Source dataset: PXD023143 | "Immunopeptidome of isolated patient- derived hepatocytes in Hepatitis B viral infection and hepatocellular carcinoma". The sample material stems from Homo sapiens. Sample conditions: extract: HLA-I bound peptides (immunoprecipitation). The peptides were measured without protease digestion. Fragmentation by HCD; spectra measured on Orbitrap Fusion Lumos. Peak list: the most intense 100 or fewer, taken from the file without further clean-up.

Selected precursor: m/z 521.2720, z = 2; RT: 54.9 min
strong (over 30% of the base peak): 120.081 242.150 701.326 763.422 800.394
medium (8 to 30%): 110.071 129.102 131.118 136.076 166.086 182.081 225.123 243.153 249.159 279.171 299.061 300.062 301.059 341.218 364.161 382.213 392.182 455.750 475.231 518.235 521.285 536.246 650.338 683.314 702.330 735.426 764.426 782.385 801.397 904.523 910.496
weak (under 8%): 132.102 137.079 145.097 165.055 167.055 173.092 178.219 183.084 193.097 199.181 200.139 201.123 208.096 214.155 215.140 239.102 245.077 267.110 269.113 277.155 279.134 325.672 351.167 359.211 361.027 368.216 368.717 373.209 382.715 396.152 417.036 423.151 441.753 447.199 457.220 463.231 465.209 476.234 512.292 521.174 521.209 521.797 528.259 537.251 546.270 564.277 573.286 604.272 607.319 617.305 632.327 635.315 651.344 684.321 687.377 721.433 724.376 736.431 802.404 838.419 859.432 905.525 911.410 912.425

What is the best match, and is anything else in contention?
LQVPEHTAF (very high, 99%)

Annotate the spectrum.
110.071 = H immonium | 120.081 = F immonium | 145.097 = int. TA-CO | 166.086 = y1 | 173.092 = int. TA | 214.155 = a2 | 225.123 = b2-NH3 | 242.150 = b2 | 243.153 = b2 isotope | 267.110 = int. EH | 341.218 = b3 | 351.167 = y6 2+ | 364.161 = int. PEH | 457.220 = y4-H2O | 463.231 = int. VPEH | 465.209 = int. PEHT | 475.231 = y4 | 476.234 = y4 isotope | 536.246 = int. PEHTA | 537.251 = int. PEHTA isotope | 604.272 = y5 | 683.314 = y6-H2O | 684.321 = y6-H2O isotope | 701.326 = y6 | 702.330 = y6 isotope | 782.385 = y7-H2O | 800.394 = y7 | 801.397 = y7 isotope | 802.404 = y7 2nd isotope | 859.432 = b8-NH3

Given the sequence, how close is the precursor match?
The mass error is +0.3 ppm, as the calculated m/z is 521.2718.

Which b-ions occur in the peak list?
b2 and b3.